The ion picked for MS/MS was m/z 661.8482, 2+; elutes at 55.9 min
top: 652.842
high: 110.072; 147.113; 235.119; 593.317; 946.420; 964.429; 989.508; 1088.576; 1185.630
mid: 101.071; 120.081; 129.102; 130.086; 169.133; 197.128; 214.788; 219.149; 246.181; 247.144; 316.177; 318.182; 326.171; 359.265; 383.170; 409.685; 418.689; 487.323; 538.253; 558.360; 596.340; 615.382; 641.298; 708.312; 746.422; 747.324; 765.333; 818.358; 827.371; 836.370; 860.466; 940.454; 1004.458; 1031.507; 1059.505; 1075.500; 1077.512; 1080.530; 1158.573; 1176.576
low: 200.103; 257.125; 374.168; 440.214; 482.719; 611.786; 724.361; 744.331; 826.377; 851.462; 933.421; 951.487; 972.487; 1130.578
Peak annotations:
147.113 y1
246.181 y2
359.265 y3
487.323 y4
558.360 y5
615.382 y6
746.422 y7
860.466 y8
989.508 y9
1088.576 y10
1185.630 y11
593.317 y11²⁺
235.119 b2
708.312 b6
765.333 b7
383.170 b7²⁺
836.370 b8
418.689 b8²⁺
964.429 b9
482.719 b9²⁺
1077.512 b10
1176.576 b11
129.102 y1-H2O
130.086 y1-NH3
972.487 y9-NH3
316.177 b3-H2O
747.324 b7-H2O
374.168 b7-H2O²⁺
818.358 b8-H2O
409.685 b8-H2O²⁺
946.420 b9-H2O
1059.505 b10-H2O
1158.573 b11-H2O
652.842 prec-H2O²⁺
169.133 int. PV-CO
197.128 int. PV
200.103 int. AQ
257.125 int. GAQ
326.171 int. PVE
440.214 int. PVEN
101.071 Q immonium
110.072 H immonium
Peptide: HPVENMGAQLVK
Estimated probability: 0.99
Also possible: none in contention
Modified residues: none; Mass error: +0.4 ppm; Bond coverage: 11 of 11; From protein: Chaperonin GroEL (groEL, B9L698); Position in protein: 64-75; Measured neutral mass: 1321.682 Da

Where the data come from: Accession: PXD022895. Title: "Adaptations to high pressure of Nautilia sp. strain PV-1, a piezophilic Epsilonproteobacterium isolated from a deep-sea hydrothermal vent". The sample derives from Nautilia sp. PV-1. The sample: strain: PV-1; material: cells; genome: NZ_CP026530. Protease used: trypsin. Instrument used: Q Exactive HF.